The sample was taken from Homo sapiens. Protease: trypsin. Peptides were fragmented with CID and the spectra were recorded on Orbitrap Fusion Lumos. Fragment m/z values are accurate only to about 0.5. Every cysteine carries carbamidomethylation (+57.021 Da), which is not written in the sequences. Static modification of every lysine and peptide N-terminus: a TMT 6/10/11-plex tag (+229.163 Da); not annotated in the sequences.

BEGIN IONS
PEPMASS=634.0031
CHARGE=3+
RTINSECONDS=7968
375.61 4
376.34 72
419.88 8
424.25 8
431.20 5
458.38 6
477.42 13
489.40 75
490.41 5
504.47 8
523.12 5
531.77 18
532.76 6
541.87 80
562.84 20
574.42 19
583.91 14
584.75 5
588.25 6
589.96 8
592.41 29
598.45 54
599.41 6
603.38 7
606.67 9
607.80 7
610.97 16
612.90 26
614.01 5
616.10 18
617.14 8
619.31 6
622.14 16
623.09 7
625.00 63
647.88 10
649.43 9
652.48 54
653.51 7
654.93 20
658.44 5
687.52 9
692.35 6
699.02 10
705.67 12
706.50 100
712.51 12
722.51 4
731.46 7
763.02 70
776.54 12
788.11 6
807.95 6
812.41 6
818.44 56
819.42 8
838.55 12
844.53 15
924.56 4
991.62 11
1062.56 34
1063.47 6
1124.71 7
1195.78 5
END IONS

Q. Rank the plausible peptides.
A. VTSDADPM[+15.9949]WYLK (0.99)

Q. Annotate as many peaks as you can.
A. b(10)(2+) = 706.50 | y(6)(2+) = 541.87 | y(2) = 489.40 | y(1) = 376.34 | b(11)(2+) = 763.02 | b(9)(2+) = 625.00 | b(6) = 818.44 | y(3) = 652.48 | b(8) = 1062.56 | b(8)(2+) = 531.77 | b(9)-18(2+) = 616.10 | y(4) = 838.55 | b(6) M+1 = 819.42 | y(4)(2+) = 419.88 | y(3) M+1 = 653.51 | b(7)(2+) = 458.38 | b(8) M+1 = 1063.47 | y(9)(2+) = 692.35 | y(2) M+1 = 490.41

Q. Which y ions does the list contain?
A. y1, y2, y3, y4, y6 and y9.

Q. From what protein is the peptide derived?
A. DNA-directed RNA polymerase III subunit RPC2 (POLR3B, Q9NW08), residues 65 to 76.

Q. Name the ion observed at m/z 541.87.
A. Assignment for m/z 541.87: y(6)(2+), i.e. the last 6 residues (PMWYLK), charge 2+.

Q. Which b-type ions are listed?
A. b6, b7, b8, b9, b10 and b11.